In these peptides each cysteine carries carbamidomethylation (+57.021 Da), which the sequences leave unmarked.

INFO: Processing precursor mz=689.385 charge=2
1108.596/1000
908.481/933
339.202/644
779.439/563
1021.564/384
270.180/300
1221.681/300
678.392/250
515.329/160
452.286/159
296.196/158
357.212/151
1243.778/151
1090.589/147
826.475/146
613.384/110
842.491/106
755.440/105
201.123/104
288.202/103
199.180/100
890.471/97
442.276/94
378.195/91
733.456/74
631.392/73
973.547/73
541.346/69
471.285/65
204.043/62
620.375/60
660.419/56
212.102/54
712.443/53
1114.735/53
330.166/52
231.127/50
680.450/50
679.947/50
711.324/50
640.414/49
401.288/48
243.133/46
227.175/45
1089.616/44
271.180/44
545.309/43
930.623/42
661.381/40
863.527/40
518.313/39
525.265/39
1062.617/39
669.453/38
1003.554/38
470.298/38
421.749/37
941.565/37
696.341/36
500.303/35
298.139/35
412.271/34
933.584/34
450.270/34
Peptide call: (carb)-IISLETYNLLR - secure
Elemental formula: C62H104N16O19 | Intensity explained: 67% | Backbone bonds with an ion: 9 of 10 | Protein: Plectin (PLEC, Q15149)
Explained peaks: internal LL-CO = 199.180 | internal IS = 201.123 | internal LL = 227.175 | internal LE = 243.133 | b2 = 270.180 | y2 = 288.202 | internal SLE = 330.166 | b3-H2O = 339.202 | b3 = 357.212 | y3 = 401.288 | b4-H2O = 452.286 | b4 = 470.298 | y4 = 515.329 | y5 = 678.392 | y6 = 779.439 | y7-H2O = 890.471 | y7 = 908.481 | y8-H2O = 1003.554 | y8 = 1021.564 | y9 = 1108.596 | y10 = 1221.681

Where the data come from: The biological material was derived from Homo sapiens. The sample was digested using trypsin. The fragments were produced by HCD.